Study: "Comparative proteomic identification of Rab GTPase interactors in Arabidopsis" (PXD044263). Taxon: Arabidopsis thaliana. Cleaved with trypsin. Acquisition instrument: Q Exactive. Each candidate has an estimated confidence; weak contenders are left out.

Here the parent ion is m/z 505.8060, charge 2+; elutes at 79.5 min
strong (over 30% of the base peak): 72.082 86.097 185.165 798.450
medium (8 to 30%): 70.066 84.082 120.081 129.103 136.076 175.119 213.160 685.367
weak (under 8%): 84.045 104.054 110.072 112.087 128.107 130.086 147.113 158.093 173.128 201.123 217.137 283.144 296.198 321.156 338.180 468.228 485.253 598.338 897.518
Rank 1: LVLSLFYR (prob. 99%)
Elemental formula: C50H79N11O11 | Calculated mass: 1009.5961 Da | Share of listed intensity explained: 86% | Bond coverage: 7 of 7
Fragment assignments: [(72.082, "imm V"), (86.097, "imm L/I"), (112.087, "imm R-NH3"), (120.081, "imm F"), (136.076, "imm Y"), (158.093, "y1-NH3"), (173.128, "LS-CO internal"), (175.119, "y1"), (185.165, "a2"), (201.123, "LS internal"), (213.160, "b2"), (321.156, "y2-NH3"), (338.180, "y2"), (468.228, "y3-NH3"), (485.253, "y3"), (598.338, "y4"), (685.367, "y5"), (798.450, "y6"), (897.518, "y7")]